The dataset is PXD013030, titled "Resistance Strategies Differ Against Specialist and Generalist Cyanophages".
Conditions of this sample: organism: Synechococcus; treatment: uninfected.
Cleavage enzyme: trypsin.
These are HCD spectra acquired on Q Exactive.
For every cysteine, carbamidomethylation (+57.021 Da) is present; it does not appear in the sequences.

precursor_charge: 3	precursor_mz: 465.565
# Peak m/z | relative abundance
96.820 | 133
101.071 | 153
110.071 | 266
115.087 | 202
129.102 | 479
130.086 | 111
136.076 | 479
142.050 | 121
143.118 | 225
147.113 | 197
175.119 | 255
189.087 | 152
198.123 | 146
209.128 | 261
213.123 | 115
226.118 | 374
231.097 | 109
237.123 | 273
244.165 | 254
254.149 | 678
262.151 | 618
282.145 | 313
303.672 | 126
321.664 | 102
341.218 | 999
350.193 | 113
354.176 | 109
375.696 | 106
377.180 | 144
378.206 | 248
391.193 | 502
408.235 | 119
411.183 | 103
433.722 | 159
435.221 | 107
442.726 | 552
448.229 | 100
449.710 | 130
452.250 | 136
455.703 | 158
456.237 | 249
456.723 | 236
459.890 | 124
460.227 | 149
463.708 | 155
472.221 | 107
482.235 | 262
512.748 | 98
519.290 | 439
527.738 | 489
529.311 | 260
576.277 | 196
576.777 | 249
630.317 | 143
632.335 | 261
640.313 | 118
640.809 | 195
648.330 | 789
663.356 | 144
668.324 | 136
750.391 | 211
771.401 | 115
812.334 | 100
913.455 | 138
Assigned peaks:
147.113: y1
244.165: y2
341.218: y3
303.672: y5++
663.356: y6
750.391: y7
375.696: y7++
913.455: y8
226.118: b2
354.176: b3
482.235: b4
463.708: b8++
527.738: b9++
129.102: y1-H2O
130.086: y1-NH3
452.250: y4-NH3
448.229: y8-H2O++
512.748: y9-NH3++
576.277: y10-H2O++
576.777: y10-NH3++
640.313: y11-H2O++
640.809: y11-NH3++
198.123: a2
459.890: prec-NH3+++
460.227: internal HQPP
101.071: Q immonium
110.071: H immonium
136.076: Y immonium
Leading candidate: PQQQYSGHQPPK
Match probability: 0.99
Also possible: none in contention
Molecular formula: C61H91N19O19; Theoretical neutral mass: 1393.6739 Da; Explained intensity: 43%; Cleavages seen: 10 of 11; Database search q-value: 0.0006; Specificity: one end was not made by the enzyme; Order not shown by the fragments: P1-Q2